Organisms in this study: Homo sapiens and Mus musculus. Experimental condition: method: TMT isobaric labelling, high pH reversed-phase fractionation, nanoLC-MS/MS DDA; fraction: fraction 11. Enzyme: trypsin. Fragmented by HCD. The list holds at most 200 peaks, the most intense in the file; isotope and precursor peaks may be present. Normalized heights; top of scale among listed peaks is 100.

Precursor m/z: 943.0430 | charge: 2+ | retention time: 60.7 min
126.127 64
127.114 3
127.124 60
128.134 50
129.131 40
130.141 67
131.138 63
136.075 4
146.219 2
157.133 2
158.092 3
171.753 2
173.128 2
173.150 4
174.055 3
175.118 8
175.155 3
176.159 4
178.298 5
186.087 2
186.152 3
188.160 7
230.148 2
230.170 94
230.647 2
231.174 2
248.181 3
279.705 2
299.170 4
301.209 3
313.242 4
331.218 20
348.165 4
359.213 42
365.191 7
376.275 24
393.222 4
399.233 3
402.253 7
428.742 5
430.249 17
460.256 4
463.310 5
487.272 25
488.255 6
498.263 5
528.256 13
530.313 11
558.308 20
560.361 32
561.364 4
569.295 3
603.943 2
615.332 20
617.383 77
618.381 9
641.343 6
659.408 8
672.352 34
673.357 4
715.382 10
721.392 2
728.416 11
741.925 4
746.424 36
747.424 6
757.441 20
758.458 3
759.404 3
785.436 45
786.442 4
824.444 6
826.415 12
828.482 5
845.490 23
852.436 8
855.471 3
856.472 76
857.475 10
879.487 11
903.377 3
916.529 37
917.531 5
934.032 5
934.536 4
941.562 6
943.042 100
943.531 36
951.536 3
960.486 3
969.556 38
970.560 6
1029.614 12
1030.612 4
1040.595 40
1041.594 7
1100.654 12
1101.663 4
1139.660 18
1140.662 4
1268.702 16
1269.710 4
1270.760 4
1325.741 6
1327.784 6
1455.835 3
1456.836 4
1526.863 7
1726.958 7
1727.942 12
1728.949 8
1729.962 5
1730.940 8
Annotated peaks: 376.275 = y1; 463.310 = y2; 560.361 = y3; 617.383 = y4; 746.424 = y5; 845.490 = y6; 916.529 = y7; 1029.614 = y8; 1100.654 = y9; 1270.760 = y11; 1327.784 = y12; 1455.835 = y14; 728.416 = y14^2; 1526.863 = y15; 359.213 = b1; 430.249 = b2; 487.272 = b3; 558.308 = b4; 615.332 = b5; 672.352 = b6; 785.436 = b7; 856.472 = b8; 969.556 = b9; 1040.595 = b10; 1139.660 = b11; 1268.702 = b12; 331.218 = a1; 402.253 = a2; 530.313 = a4; 757.441 = a7; 828.482 = a8; 941.562 = a9; 934.032 = p-H2O^2; 943.042 = p^2; 186.087 = int GAG; 299.170 = int AGGL; 230.170 = tag ion; 126.127 = reporter ion; 127.124 = reporter ion; 128.134 = reporter ion; 129.131 = reporter ion; 130.141 = reporter ion; 131.138 = reporter ion; 231.174 = tag ion isotope; 561.364 = y3 isotope; 618.381 = y4 isotope; 673.357 = b6 isotope; 747.424 = y5 isotope; 786.442 = b7 isotope; 857.475 = b8 isotope; 917.531 = y7 isotope; 934.536 = p-H2O^2 isotope; 970.560 = b9 isotope; 1030.612 = y8 isotope; 1041.594 = b10 isotope; 1101.663 = y9 isotope; 1140.662 = b11 isotope; 1269.710 = b12 isotope; 1456.836 = y14 isotope
Sequence: (tmt)-EAGAGGLAIAVEGPSK(tmt)
Probability: 0.99
PTMs: a TMT 6/10/11-plex tag on the N-terminus and a TMT 6/10/11-plex tag on K16
Molecular formula: C77[13C]8H143N19[15N]2O26
Share of listed intensity explained: 82%
Order not fixed by the main ion series: none